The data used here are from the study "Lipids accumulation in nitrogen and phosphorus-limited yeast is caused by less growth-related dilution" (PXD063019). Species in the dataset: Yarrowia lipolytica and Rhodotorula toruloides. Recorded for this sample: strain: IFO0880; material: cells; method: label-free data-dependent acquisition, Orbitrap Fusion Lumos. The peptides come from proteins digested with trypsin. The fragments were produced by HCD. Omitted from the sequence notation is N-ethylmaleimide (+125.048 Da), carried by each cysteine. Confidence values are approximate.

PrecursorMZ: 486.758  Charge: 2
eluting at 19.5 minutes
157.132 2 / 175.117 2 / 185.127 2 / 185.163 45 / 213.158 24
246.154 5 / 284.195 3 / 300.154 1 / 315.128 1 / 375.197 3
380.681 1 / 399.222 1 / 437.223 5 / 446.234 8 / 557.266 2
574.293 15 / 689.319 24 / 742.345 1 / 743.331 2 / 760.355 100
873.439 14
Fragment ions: y1 +R 175.117, y2 +A 246.154, y3 +E 375.197, y4 +A 446.234, y5 +Q 574.293, y6 +D 689.319, y7 +A 760.355, y7 2+ 380.681, y8 +L 873.439, y8 2+ 437.223, b2 +VL 213.158, b3 +A 284.195, b4 +D 399.222, y5-NH3 557.266, y7-H2O 742.345, y7-NH3 743.331, a2 185.163, int. LA-CO 157.132, int. LA 185.127, int. LAD 300.154, int. ADQ 315.128
Best hit: VLADQAEAR
Estimated confidence: 99%
Modifications: none | Molecular formula: C40H69N13O15 | Cleavages seen: 8 of 8 | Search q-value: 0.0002 | Measured neutral mass: 971.501 Da